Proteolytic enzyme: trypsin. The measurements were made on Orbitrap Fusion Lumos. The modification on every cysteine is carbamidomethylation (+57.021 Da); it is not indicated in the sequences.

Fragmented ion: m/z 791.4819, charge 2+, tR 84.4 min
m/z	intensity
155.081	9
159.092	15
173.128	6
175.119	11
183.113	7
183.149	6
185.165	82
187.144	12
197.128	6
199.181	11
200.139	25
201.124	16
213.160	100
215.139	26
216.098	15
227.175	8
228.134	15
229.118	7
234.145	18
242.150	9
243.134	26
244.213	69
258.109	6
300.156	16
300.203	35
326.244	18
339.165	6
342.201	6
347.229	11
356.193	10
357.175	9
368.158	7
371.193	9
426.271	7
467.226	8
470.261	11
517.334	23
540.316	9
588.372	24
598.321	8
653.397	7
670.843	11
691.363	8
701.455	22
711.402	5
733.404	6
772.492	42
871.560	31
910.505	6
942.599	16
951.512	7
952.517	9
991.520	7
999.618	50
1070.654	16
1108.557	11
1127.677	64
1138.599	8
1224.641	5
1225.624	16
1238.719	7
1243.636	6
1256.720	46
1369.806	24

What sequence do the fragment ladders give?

The precursor ion at m/z 791.4819 carries charge 2+, so its neutral mass is 1580.949 Da.

In the y series, reading runs from the C-terminus and begins at water plus a proton (19.018):
y2 234.145: +215.127 = a gap that fits K + S (order open)
y3 347.229: +113.084 = L/I
y5 517.334: +170.105 = a gap that fits A + V, or G + L/I (order open)
y6 588.372: +71.038 = A
y7 701.455: +113.083 = L/I
y8 772.492: +71.037 = A
y9 871.560: +99.068 = V
y10 942.599: +71.039 = A
y11 999.618: +57.019 = G
y12 1070.654: +71.036 = A
y13 1127.677: +57.023 = G
y14 1256.720: +129.043 = E
y15 1369.806: +113.086 = L/I
From the final y ion to the full peptide (MH+): 212.15 = a gap that fits L/I + V (order open)

b-ion series, N-terminus onward, starting at 1.007 (a proton):
b2 213.160: +212.153 = a gap that fits L/I + V (order open)
b3 326.244: +113.084 = L/I
b 711.402: +385.158 = unidentified residues

That gives <gap 212.153>LEGAGAVALA<gap 170.105>L<gap 215.127>; these steps do not settle the rest. I and L are not distinguished.

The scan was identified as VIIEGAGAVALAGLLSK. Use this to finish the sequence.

212.153 = VI (calculated 212.152)
170.105 = GL (calculated 170.106)
215.127 = SK (calculated 215.127)
Total: 1580.950 Da calculated, 1580.949 Da from the precursor.

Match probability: 0.99
Interpreted peaks: 234.145 (y2), 347.229 (y3), 517.334 (y5), 588.372 (y6), 701.455 (y7), 772.492 (y8), 871.560 (y9), 942.599 (y10), 999.618 (y11), 1070.654 (y12), 1127.677 (y13), 1256.720 (y14), 1369.806 (y15), 213.160 (b2), 326.244 (b3), 711.402 (b8), 1238.719 (y14-H2O), 185.165 (a2), 173.128 (int(LS-CO)), 183.113 (int(LS-H2O)), 199.181 (int(II-CO)), 201.124 (int(LS)), 215.139 (int(IE-CO)), 227.175 (int(II)), 228.134 (int(GAV)), 242.150 (int(AVA)), 243.134 (int(IE)), 258.109 (int(EGA)), 300.156 (int(IEG)), 371.193 (int(IEGA))